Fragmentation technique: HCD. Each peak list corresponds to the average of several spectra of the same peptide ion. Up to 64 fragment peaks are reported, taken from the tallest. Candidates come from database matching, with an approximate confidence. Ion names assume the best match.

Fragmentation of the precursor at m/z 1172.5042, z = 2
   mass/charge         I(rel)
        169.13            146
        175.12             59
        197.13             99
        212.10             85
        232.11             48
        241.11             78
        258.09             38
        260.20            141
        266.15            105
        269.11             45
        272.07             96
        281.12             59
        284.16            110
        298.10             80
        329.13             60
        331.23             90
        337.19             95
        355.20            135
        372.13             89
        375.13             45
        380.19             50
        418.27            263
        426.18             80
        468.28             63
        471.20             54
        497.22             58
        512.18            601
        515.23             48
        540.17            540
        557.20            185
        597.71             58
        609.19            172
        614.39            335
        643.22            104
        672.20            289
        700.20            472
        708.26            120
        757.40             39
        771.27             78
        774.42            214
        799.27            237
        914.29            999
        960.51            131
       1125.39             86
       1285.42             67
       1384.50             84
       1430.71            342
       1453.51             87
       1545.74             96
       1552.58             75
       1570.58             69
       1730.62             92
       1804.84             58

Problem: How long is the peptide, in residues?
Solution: The peptide is 20 residues long.

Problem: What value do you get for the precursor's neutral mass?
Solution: With 1.00728 as the proton mass, (m/z − 1.00728) × 2 = 2342.994 Da.

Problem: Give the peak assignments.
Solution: 260.20 -> y2 +LK; 331.23 -> y3 +A; 418.27 -> y4 +S; 614.39 -> y6 +PV; 774.42 -> y7 +C(cam); 960.51 -> y9 +SV; 1430.71 -> y13; 1545.74 -> y14 +D; 1804.84 -> y16 +C(cam)V; 272.07 -> b2 +Q(pyro)C(cam); 540.17 -> b4 +MH; 700.20 -> b5 +C(cam); 799.27 -> b6 +V; 914.29 -> b7 +D; 1125.39 -> b9 +PN; 1285.42 -> b10 +C(cam); 643.22 -> b10^2+; 1384.50 -> b11 +V; 1570.58 -> b13 +SV; 1730.62 -> b14 +C(cam); 757.40 -> y7-NH3; 1453.51 -> b12-H2O; 1552.58 -> b13-H2O; 512.18 -> a4; 672.20 -> a5; 771.27 -> a6; 169.13 -> int(PV-CO); 197.13 -> int(PV); 212.10 -> int(PN); 241.11 -> int(MH-CO); 258.09 -> int(C(cam)P); 266.15 -> int(PVS-H2O); 269.11 -> int(MH); 284.16 -> int(PVS); 298.10 -> int(HC(cam)); 355.20 -> int(PVSA); 372.13 -> int(PNC(cam)); 375.13 -> int(C(cam)VD); 468.28 -> int(PVSAL); 471.20 -> int(PNC(cam)V)

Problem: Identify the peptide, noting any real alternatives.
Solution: Q(pyro)C(cam)MHC(cam)VDPNC(cam)VSVC(cam)PVSALK
Conf.: 99%
Could also be: none

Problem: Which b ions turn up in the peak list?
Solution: b2, b4, b5, b6, b7, b9, b10, b11, b13 and b14.

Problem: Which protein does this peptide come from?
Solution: Hydrogenase-2 operon protein HybA (hybA, P0AAJ8), residues 111 to 130.